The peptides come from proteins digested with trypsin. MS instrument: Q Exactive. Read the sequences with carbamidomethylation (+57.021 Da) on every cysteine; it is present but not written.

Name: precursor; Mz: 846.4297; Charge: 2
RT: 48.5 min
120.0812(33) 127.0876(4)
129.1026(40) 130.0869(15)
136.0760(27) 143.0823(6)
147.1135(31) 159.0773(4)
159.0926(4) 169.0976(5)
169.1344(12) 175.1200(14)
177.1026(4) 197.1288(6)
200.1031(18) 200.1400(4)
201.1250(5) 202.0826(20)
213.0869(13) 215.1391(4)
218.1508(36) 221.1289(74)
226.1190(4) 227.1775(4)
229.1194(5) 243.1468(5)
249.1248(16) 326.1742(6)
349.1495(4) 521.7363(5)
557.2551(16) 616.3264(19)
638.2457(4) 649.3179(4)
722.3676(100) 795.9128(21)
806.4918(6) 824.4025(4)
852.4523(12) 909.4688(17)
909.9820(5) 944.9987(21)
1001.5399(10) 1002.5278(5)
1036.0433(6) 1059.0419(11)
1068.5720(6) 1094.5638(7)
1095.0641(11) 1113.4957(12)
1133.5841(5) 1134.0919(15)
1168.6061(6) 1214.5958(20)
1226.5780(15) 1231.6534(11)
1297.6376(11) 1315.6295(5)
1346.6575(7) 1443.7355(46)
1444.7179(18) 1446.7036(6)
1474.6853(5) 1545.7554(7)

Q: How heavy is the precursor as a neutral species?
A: 1690.845 Da, where the mass equals 2 times (m/z − 1.00728).

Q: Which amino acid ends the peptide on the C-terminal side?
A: K, that is, lysine.

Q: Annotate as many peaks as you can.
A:
y1 147.11
y2 218.15
y7 806.49
y9 1068.57
y10 1231.65
y10²⁺ 616.33
y11 1346.66
y12 1443.74
y12²⁺ 722.37
y13²⁺ 795.91
b2 249.12
b8²⁺ 521.74
b12 1474.69
b13 1545.76
y1-H2O 129.10
y1-NH3 130.09
y2-H2O 200.14
y2-NH3 201.13
a2 221.13
a12 1446.70
internal PD 213.09
internal PDYFD 638.25
Imm-F 120.08
Imm-Y 136.08

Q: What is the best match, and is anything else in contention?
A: TFPDYFDRFTALAK
P(correct): 99%

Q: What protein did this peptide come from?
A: 3-phosphoshikimate 1-carboxyvinyltransferase (aroA, A0A1R1J4E2, Burkholderia ubonensis), residues 420 to 433.

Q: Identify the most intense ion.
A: For m/z 722.3676, the assignment is y12²⁺: the last 12 residues (PDYFDRFTALAK), charge 2+.

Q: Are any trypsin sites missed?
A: The missed-cleavage count is 1, with no cut after R8.

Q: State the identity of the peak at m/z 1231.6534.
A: m/z 1231.6534 is due to y10, that is, the last 10 residues (YFDRFTALAK), charge 1+.